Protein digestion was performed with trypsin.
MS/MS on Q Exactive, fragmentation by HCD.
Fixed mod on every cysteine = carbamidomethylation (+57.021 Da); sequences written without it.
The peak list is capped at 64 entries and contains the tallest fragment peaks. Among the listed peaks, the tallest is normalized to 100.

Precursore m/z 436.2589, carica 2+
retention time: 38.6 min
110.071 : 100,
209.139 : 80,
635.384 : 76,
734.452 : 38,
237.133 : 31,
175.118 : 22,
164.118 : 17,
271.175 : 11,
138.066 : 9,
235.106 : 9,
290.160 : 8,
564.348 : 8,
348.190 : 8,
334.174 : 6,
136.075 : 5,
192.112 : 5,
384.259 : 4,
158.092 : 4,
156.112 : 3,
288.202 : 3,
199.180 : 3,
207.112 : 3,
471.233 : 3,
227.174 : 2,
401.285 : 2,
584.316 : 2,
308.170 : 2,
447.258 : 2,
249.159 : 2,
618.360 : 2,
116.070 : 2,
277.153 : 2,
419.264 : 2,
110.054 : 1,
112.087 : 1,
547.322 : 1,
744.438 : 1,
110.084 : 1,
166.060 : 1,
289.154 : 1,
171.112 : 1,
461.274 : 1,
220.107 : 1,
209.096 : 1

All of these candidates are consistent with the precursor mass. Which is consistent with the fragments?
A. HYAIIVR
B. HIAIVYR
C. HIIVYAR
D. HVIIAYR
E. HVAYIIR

The peptide is HVAYIIR (E). Tally of matched b and y ions: 2 for A, 2 for B, 2 for C, 4 for D and 10 for E.

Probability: 99%
Annotation: imm(H) at 110.071, imm(R-NH3) at 112.087, imm(Y) at 136.075, y1-NH3 at 158.092, VA internal at 171.112, y1 at 175.118, II-CO internal at 199.180, AY-CO internal at 207.112, a2 at 209.139, II internal at 227.174, AY internal at 235.106, b2 at 237.133, YI-CO internal at 249.159, y2-NH3 at 271.175, YI internal at 277.153, y2 at 288.202, b3-H2O at 290.160, b3 at 308.170, VAY internal at 334.174, AYI internal at 348.190, y3-NH3 at 384.259, y3 at 401.285, VAYI internal at 447.258, AYII internal at 461.274, b4 at 471.233, y4-NH3 at 547.322, y4 at 564.348, b5 at 584.316, y5-NH3 at 618.360, y5 at 635.384, y6 at 734.452